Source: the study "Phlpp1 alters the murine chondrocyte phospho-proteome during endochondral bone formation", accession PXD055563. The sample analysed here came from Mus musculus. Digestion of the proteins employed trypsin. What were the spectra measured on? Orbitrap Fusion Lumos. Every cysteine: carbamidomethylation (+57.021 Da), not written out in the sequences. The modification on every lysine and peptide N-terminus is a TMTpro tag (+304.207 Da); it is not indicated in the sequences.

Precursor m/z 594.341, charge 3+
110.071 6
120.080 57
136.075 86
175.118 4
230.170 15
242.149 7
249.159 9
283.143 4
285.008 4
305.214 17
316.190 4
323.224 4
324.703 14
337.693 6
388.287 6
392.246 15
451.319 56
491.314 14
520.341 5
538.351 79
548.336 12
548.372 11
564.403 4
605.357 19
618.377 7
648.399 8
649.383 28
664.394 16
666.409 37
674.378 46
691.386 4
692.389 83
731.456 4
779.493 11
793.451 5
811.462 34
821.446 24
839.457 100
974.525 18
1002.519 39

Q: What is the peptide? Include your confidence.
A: SVGGSFYLQSK [99%]

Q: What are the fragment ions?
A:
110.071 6 n/a
120.080 57 imm F
136.075 86 imm Y
175.118 4 n/a
230.170 15 n/a
242.149 7 internal-LQ
249.159 9 n/a
283.143 4 n/a
285.008 4 n/a
305.214 17 cleaved tag
316.190 4 n/a
323.224 4 n/a
324.703 14 y3-H2O++
337.693 6 n/a
388.287 6 n/a
392.246 15 b1
451.319 56 y1
491.314 14 b2
520.341 5 a3
538.351 79 y2
548.336 12 b3
548.372 11 n/a
564.403 4 n/a
605.357 19 b4
618.377 7 n/a
648.399 8 y3-H2O
649.383 28 y3-NH3
664.394 16 a5
666.409 37 y3
674.378 46 b5-H2O
691.386 4 n/a
692.389 83 b5
731.456 4 n/a
779.493 11 y4
793.451 5 n/a
811.462 34 a6
821.446 24 b6-H2O
839.457 100 b6
974.525 18 a7
1002.519 39 b7

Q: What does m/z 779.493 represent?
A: The peak at m/z 779.493 is the ion y4, which here means the last 4 residues (LQSK), charge 1+.

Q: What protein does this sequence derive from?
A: Mitochondrial import inner membrane translocase subunit TIM16 (Pam16, Q9CQV1), residues 87 to 97; the same sequence is also encoded elsewhere (other genes: 1).

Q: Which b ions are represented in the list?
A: b1, b2, b3, b4, b5, b6 and b7.

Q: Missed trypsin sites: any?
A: No, none.